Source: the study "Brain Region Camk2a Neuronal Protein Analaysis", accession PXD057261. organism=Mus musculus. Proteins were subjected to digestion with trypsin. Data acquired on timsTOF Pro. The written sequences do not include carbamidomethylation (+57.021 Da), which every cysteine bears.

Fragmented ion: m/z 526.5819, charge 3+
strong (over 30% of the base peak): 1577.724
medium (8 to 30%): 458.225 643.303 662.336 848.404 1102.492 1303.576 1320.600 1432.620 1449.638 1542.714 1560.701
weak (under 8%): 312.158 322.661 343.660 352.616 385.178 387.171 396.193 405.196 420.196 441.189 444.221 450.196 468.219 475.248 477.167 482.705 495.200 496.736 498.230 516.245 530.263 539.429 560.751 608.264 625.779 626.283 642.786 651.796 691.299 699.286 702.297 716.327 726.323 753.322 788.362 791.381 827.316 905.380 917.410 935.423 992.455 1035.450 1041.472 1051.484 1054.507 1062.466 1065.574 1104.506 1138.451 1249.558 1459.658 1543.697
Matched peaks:
405.196 y3 +EEK
662.336 y5 +EK
791.381 y6 +E
396.193 y6 2+
848.404 y7 +G
935.423 y8 +S
468.219 y8 2+
992.455 y9 +G
496.736 y9 2+
560.751 y10 2+ +Q
1249.558 y11 +E
1320.600 y12 +A
1449.638 y13 +E
458.225 b4
643.303 b6 +QG
651.796 b12 2+
716.327 b13 2+ +E
322.661 y5-H2O 2+
917.410 y8-H2O
1102.492 y10-H2O
1303.576 y12-NH3
1432.620 y13-NH3
312.158 b3-NH3
626.283 b6-NH3
385.178 b8-H2O 2+
450.196 b9-NH3 2+
642.786 b12-H2O 2+
1577.724 parent
Peptide call: KEAEQGSGEEKEEK - very high
Molecular formula: C63H104N18O29
Monoisotopic mass: 1576.7217 Da
Backbone bonds with an ion: 12 of 13
From protein: ATP-binding cassette sub-family F member 1 (Abcf1, Q6P542)
Organism: Mus musculus
Observed mass: 1576.724 Da
Order not shown by the fragments: E10-K11